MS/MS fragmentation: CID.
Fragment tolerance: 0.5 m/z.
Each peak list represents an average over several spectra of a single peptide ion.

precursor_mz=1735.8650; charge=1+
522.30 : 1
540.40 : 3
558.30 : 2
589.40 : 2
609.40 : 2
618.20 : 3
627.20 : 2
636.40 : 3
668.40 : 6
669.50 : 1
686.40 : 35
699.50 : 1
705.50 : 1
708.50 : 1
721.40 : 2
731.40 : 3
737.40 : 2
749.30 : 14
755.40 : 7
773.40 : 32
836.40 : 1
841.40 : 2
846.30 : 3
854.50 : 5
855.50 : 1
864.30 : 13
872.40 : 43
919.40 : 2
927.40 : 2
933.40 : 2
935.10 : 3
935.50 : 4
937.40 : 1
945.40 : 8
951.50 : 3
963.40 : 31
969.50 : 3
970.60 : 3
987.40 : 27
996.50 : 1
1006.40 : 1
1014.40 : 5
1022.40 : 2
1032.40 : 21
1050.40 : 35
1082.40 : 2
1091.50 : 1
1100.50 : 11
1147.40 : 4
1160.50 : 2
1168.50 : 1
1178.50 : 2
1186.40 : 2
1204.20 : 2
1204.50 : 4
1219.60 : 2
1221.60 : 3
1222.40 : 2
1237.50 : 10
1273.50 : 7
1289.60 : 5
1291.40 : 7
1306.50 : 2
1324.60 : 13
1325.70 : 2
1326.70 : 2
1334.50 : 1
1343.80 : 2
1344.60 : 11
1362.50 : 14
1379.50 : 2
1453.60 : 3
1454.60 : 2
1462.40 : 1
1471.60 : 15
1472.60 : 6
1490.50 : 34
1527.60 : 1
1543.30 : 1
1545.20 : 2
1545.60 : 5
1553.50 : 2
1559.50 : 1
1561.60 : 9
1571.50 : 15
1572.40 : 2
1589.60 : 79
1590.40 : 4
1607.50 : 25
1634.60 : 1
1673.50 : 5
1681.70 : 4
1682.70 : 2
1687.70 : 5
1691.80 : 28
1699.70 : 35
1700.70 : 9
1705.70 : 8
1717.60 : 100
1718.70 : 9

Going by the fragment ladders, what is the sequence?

Taking the precursor at m/z 1735.8650 with its charge of 1+, we get a neutral mass of 1734.858 Da.

y ions, from the C-terminus, starting at water plus a proton (19.018):
y? 686.40: +667.38 = a gap of unknown composition
y? 773.40: +87.00 = S
y? 872.40: +99.00 = V
y? 987.40: +115.00 = D
y? 1100.50: +113.10 = L/I
y? 1237.50: +137.00 = H
y? 1324.60: +87.10 = S
y? 1471.60: +147.00 = F
Subtracting the last y ion from MH+: 264.27 = maybe T + Y; order not shown

b series, read from the N-terminus, starting from a proton (1.007):
b? 749.30: +748.29 = a gap of unknown composition
b? 864.30: +115.00 = D
b? 963.40: +99.10 = V
b? 1050.40: +87.00 = S
b? 1362.50: +312.10 = perhaps R + R
b? 1490.50: +128.00 = K/Q
b? 1589.60: +99.10 = V
Step from the last b ion to MH+ less water: 128.25 = K/Q

So far the sequence reads [264.27 Da]FSHLDVS[312.10 Da](K/Q)V(K/Q), with masses in place of the unread parts. L stands for leucine or isoleucine, which have the same mass.

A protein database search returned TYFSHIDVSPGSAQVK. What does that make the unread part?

264.27 Da is TY, whose residues add up to 264.111.
312.10 Da is PGSA, whose residues add up to 312.143.
Peptide mass: 1734.858 Da (calculated).

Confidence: 99%
Fragment ions: 686.40 (y7+) | 773.40 (y8+) | 872.40 (y9+) | 987.40 (y10+) | 1100.50 (y11+) | 1237.50 (y12+) | 1324.60 (y13+) | 1471.60 (y14+) | 749.30 (b6+) | 864.30 (b7+) | 963.40 (b8+) | 1050.40 (b9+) | 1362.50 (b13+) | 1490.50 (b14+) | 1589.60 (b15+) | 945.40 (b8-H2O+) | 1032.40 (b9-H2O+) | 1273.50 (b12-H2O+) | 1344.60 (b13-H2O+) | 1561.60 (a15+) | 1325.70 (y13+ M+1) | 1590.40 (b15+ M+1)